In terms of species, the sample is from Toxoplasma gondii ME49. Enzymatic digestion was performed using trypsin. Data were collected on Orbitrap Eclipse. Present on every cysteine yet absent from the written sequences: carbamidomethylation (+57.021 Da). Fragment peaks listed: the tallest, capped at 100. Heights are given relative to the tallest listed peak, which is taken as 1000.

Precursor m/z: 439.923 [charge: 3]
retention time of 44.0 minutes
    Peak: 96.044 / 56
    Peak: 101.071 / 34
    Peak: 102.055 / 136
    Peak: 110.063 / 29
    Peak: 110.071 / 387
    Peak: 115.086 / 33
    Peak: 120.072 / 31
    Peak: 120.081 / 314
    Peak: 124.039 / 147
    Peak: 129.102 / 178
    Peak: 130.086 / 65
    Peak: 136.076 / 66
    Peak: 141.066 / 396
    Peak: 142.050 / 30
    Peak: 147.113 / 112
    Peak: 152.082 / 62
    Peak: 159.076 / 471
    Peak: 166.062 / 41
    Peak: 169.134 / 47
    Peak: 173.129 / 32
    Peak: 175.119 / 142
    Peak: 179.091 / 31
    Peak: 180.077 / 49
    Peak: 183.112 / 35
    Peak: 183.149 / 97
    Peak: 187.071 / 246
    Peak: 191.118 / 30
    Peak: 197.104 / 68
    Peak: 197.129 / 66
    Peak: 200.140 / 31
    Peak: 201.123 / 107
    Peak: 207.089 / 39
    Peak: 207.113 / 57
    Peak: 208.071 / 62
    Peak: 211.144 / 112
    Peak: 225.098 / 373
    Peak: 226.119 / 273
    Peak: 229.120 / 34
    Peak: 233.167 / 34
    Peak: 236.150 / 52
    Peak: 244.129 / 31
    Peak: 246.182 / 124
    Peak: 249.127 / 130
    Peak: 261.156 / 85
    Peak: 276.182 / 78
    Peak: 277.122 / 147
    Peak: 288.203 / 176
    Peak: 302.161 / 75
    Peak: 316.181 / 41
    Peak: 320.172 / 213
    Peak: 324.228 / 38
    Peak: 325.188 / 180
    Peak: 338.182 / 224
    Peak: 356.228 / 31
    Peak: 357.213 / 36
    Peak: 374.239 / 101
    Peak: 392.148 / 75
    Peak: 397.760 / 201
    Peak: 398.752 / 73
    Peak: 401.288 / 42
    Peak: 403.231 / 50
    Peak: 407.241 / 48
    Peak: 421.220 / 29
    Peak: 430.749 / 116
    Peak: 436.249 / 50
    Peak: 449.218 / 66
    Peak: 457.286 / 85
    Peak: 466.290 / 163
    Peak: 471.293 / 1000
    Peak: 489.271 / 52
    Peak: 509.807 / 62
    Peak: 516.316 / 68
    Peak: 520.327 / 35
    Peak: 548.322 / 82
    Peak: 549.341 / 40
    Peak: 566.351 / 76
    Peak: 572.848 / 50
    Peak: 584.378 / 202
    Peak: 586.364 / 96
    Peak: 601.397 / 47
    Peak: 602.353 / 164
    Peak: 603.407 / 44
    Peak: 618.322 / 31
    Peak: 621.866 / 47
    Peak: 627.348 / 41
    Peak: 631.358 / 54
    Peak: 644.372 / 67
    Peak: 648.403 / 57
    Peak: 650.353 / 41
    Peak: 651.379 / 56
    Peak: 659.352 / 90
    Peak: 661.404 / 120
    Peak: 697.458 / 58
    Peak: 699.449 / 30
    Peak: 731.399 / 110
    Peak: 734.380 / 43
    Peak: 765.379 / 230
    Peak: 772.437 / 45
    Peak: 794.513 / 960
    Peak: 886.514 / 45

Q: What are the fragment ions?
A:
* 101.071 = Q immonium
* 102.055 = E immonium
* 110.071 = H immonium
* 129.102 = y1-H2O
* 130.086 = y1-NH3
* 147.113 = y1
* 159.076 = a2
* 187.071 = b2
* 236.150 = y4^2
* 246.182 = y2
* 320.172 = int ISH-H2O
* 324.228 = int PII
* 325.188 = int PQV
* 338.182 = int ISH
* 356.228 = y3-H2O
* 357.213 = y3-NH3
* 374.239 = y3
* 397.760 = y7^2
* 466.290 = y8^2
* 471.293 = y4
* 509.807 = y9^2
* 549.341 = int PIIPQ
* 566.351 = y10^2
* 584.378 = y5
* 621.866 = y11-H2O^2
* 697.458 = y6
* 734.380 = b7
* 794.513 = y7

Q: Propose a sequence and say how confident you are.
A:
1. GEISHPIIPQVK 99%

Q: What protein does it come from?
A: phosphatidylserine decarboxylase (TGME49_269920, S8F4I9), residues 515 to 526.